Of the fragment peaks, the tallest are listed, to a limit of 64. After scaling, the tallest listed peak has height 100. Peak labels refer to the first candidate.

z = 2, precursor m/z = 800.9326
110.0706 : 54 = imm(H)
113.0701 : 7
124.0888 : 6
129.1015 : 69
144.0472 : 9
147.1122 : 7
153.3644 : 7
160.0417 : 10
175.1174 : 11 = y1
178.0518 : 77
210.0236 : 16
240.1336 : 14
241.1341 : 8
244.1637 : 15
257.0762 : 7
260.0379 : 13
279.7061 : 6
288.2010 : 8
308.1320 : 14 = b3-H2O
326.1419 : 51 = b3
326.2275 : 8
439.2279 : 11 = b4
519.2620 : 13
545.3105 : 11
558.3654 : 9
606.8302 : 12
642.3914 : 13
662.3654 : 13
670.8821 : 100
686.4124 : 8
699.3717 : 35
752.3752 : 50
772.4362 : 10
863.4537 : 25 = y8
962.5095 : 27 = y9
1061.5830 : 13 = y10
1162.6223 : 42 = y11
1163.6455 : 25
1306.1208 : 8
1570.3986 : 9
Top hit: TSHITVVVSSKEGTR
Confidence: very likely
Calculated monoisotopic mass: 1599.8580 Da | Explained intensity: 29% | Bonds covered: 6 of 14 | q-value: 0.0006 | From protein: Large ribosomal subunit protein uL22 (rplV, Q9L0D5) | Organism: Streptomyces coelicolor | Observed mass: 1599.851 Da | Order taken from the database: T1-H3, V8-T14

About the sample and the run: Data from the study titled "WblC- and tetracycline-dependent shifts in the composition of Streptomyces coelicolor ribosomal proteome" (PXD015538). Species of origin: Streptomyces coelicolor A3(2). The digest was prepared with trypsin. The mass spectrometer used was Q Exactive, with HCD as the fragmentation method.